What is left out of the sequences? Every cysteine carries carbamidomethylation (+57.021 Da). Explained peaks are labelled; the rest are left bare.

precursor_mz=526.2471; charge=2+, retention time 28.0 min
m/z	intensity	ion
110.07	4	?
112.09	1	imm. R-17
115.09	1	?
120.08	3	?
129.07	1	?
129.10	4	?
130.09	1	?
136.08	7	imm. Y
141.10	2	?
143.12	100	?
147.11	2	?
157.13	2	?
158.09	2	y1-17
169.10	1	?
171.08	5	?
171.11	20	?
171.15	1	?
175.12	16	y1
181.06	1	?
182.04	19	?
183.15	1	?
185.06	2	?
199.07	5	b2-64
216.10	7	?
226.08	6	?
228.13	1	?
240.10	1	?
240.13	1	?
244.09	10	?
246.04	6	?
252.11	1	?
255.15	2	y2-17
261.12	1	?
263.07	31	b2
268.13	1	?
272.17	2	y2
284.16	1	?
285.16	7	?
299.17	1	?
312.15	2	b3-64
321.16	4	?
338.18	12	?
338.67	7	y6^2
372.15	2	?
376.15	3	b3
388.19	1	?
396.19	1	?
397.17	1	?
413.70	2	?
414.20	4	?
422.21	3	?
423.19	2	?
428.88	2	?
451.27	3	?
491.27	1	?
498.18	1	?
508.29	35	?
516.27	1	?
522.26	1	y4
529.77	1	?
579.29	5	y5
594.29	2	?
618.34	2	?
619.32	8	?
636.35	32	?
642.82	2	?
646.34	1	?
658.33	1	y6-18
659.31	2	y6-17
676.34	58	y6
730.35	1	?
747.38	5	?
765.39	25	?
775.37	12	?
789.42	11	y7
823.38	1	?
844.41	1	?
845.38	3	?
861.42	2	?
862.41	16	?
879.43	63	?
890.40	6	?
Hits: {"DM[+15.9949]LPGSYPR": "firm"}
Modified residues: oxidation on M2 | Precursor mass error: -0.7 ppm | Bonds covered: 6 of 8 | Order taken from the database: D1-M2, S6-Y7
Probably co-isolated: GINEQGLYR, 2+, precursor 525.27. Ions: b2 171.11, b3 285.16, y2 338.18, b4 414.20, y3 451.27, y4 508.29, y5 636.35, y6 765.39, y7 879.43

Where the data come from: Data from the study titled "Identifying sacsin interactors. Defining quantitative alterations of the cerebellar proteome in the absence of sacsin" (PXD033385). Organisms in this study: Homo sapiens and Mus musculus. Experimental condition: strain: C57BL/6; material: cerebellum; genotype: Sacs knockout; extract: whole tissue lysate (8 M urea); method: Orbitrap Exploris 480. Cleavage enzyme: trypsin. The technique used to fragment the peptides was HCD.